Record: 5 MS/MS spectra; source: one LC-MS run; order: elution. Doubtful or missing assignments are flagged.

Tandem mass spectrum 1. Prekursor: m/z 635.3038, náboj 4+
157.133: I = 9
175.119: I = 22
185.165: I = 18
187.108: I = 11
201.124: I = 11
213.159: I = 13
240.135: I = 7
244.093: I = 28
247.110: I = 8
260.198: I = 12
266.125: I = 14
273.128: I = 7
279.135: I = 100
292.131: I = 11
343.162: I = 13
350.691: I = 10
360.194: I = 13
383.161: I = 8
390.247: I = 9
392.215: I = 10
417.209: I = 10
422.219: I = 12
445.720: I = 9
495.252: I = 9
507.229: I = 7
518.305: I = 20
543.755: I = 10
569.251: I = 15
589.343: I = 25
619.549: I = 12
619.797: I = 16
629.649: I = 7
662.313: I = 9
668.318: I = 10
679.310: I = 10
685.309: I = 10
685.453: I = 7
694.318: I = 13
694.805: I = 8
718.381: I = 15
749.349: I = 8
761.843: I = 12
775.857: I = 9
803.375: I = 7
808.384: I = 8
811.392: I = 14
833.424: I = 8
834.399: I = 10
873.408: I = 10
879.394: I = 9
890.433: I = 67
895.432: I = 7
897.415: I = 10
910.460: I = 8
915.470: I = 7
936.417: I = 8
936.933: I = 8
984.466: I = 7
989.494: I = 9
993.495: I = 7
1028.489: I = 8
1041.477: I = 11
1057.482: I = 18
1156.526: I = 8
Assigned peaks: 175.119 y1+; 390.247 y3+; 518.305 y4+; 589.343 y5+; 718.381 y6+; 240.135 y6+++; 417.209 y7++; 890.433 y8+; 445.720 y8++; 989.494 y9+; 495.252 y9++; 266.125 b2+; 422.219 b4+; 569.251 b5+; 668.318 b6+; 350.691 y6-H2O++; 873.408 y8-NH3+
Candidate sequences: {"HQGVM[+15.9949]VGMGQKDTYVGDEAQSKR isolated at M+1": "firm"}

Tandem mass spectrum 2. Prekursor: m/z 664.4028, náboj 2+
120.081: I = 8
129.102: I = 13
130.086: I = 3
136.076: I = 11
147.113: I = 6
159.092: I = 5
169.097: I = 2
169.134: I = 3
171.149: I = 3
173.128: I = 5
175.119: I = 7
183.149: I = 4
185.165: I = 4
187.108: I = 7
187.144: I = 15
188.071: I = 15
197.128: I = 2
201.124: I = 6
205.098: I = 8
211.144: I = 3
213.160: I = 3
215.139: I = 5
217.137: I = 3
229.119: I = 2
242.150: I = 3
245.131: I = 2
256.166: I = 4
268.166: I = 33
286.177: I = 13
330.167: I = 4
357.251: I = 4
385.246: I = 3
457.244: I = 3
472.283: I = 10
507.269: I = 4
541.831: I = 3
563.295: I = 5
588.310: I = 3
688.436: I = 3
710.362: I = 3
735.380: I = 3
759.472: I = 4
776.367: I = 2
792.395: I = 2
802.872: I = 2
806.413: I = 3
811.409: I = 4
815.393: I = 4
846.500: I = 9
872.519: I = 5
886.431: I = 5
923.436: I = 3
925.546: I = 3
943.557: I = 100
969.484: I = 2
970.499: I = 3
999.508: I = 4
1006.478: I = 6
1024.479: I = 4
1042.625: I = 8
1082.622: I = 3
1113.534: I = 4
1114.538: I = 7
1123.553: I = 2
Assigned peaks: 175.119 y1+; 688.436 y6+; 759.472 y7+; 846.500 y8+; 943.557 y9+; 472.283 y9++; 1042.625 y10+; 187.108 b2+; 286.177 b3+; 385.246 b4+; 925.546 y9-H2O+; 169.097 b2-H2O+; 268.166 b3-H2O+; 357.251 a4+; 169.134 int(VP-CO); 173.128 int(SL-CO); 197.128 int(VP); 201.124 int(SL)
Candidate sequences: {"VSVVPSASSLIIR": "firm"}

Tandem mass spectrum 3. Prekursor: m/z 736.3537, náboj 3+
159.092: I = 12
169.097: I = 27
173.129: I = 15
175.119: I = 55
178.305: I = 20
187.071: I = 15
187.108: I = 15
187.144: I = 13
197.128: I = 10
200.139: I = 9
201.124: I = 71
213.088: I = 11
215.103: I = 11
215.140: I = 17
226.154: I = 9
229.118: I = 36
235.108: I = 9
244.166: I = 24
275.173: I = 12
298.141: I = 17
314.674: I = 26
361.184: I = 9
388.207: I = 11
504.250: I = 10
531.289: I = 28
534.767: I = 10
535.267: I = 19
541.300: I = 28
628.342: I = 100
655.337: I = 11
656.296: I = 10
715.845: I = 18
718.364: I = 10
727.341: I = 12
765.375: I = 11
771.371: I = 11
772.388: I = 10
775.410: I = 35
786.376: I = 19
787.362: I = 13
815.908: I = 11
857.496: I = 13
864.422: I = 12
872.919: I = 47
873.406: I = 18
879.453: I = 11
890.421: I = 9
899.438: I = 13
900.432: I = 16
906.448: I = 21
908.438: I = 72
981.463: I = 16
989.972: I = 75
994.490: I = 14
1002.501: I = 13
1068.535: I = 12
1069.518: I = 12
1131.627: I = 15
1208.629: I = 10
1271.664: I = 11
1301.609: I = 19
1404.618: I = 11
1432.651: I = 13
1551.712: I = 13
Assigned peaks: 175.119 y1+; 361.184 y3+; 531.289 y5+; 715.845 y14++; 765.375 y15++; 815.908 y16++; 872.919 y17++; 908.438 y18++; 989.972 y19++; 229.118 b2+; 864.422 y17-NH3++; 899.438 y18-H2O++; 981.463 y19-NH3++; 201.124 a2+
Candidate sequences: {"DLYANTVLSGGSTM[+15.9949]YSGIADR": "speculative"}

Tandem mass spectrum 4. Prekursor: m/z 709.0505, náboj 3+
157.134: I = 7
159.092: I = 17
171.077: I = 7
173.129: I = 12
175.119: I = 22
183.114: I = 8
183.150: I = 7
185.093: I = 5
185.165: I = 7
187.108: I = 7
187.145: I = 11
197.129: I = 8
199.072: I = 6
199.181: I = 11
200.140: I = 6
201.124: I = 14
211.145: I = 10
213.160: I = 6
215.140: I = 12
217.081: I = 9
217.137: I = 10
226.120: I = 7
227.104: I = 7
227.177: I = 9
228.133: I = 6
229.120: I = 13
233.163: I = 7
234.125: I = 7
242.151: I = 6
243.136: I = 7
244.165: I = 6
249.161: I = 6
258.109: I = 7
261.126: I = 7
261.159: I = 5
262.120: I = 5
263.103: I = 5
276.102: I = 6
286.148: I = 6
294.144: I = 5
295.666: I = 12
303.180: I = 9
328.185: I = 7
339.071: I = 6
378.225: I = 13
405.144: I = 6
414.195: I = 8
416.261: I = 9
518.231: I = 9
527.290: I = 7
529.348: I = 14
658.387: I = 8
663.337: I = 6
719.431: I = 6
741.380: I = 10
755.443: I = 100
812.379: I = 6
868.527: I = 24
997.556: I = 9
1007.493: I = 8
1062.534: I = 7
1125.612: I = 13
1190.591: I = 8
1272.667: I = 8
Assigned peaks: 175.119 y1+; 303.180 y2+; 416.261 y3+; 529.348 y4+; 658.387 y5+; 755.443 y6+; 378.225 y6++; 868.527 y7+; 228.133 b3+; 414.195 b5+; 527.290 b6+; 286.148 y2-NH3+; 200.140 a3+
Candidate sequences: {"GGLN[+0.9840]AIDKLMQDLPELLQR": "good"}

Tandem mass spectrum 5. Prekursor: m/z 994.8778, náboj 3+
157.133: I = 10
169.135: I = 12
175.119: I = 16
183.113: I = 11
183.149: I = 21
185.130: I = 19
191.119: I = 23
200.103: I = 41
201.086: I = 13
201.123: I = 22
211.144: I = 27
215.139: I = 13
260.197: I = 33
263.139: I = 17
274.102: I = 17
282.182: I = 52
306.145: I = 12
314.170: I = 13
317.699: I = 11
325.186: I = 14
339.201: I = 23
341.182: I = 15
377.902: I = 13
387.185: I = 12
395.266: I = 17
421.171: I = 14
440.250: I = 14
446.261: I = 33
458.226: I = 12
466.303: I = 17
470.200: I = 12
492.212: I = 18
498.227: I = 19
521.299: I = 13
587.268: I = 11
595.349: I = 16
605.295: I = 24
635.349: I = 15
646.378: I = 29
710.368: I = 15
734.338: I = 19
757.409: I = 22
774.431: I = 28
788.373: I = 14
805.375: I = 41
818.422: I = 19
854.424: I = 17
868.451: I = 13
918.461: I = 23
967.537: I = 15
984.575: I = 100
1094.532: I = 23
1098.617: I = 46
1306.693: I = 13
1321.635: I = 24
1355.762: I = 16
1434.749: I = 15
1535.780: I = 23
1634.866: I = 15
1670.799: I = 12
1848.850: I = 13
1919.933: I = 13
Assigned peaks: 260.197 y2+; 446.261 y4+; 646.378 y6+; 774.431 y7+; 984.575 y9+; 1098.617 y10+; 1355.762 y13+; 306.145 b3+; 421.171 b4+; 492.212 b5+; 605.295 b6+; 734.338 b7+; 805.375 b8+; 918.461 b9+; 757.409 y7-NH3+; 191.119 a2+; 274.102 int(SDA); 282.182 int(AIP); 314.170 int(ALE); 325.186 int(LNP); 339.201 int(PIQ); 387.185 int(SDAL); 395.266 int(AIPL); 440.250 int(PIQT); 466.303 int(PLALA); 595.349 int(PLALAE)
Candidate sequences: {"AFSDALEAIPLALAENSGLNPIQTVAN[+0.9840]IK isolated at M+1": "good"}

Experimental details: Metaproteomic survey of the coral holobiont in nine reef-building coral species sampled as apparently healthy colonies or colonies with Stony Coral Tissue Loss Disease (SCTLD), to find molecular traits of disease progression shared across species. The runs here cover six species. Sample details: organism: Pseudodiploria clivosa; material: coral nubbin (tissue with skeleton). Enzyme used for proteolysis: trypsin. Instrument | Orbitrap Fusion Lumos.